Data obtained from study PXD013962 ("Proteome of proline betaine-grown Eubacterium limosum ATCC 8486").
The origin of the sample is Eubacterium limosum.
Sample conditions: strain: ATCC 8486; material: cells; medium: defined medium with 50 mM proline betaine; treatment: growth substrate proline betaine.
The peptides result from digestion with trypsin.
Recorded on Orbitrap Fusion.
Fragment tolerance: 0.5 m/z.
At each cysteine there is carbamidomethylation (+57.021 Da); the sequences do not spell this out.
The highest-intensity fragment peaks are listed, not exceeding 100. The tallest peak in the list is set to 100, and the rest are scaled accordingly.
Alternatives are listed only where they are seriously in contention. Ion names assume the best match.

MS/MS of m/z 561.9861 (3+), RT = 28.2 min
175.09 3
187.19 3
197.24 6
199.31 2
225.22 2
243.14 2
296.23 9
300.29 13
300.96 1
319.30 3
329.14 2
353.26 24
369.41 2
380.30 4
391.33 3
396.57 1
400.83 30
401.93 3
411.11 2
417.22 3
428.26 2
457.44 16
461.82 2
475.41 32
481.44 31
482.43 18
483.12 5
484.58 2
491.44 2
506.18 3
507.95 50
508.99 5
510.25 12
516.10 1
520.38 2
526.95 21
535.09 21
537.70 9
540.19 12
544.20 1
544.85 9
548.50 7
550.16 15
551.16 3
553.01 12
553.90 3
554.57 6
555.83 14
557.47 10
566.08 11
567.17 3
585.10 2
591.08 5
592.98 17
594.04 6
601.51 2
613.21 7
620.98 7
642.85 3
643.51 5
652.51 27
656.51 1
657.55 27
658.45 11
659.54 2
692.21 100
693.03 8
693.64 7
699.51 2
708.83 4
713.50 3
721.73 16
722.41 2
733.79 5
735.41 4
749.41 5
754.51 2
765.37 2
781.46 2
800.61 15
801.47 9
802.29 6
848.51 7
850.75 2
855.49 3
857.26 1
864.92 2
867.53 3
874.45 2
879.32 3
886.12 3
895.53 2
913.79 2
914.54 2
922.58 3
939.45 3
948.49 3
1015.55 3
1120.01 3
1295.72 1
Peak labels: 175.09 [y1+]; 800.61 [y7+]; 400.83 [y7++]; 457.44 [y8++]; 507.95 [y9++]; 557.47 [y10++]; 592.98 [y11++]; 657.55 [y12++]; 721.73 [y13++]; 481.44 [y13+++]; 491.44 [b9++]; 475.41 [y13-H2O+++]; 225.22 [b2-H2O+]; 353.26 [b3-H2O+]; 801.47 [y7+ isotope]
Hits:
* EIQEAVTIPVMAKVR (confidence 0.99)
Formula: C74H130N20O22S
Mass error: -1.5 ppm
Intensity explained: 35%
Cleavages seen: 9 of 14
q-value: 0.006
Neutral mass: 1682.936 Da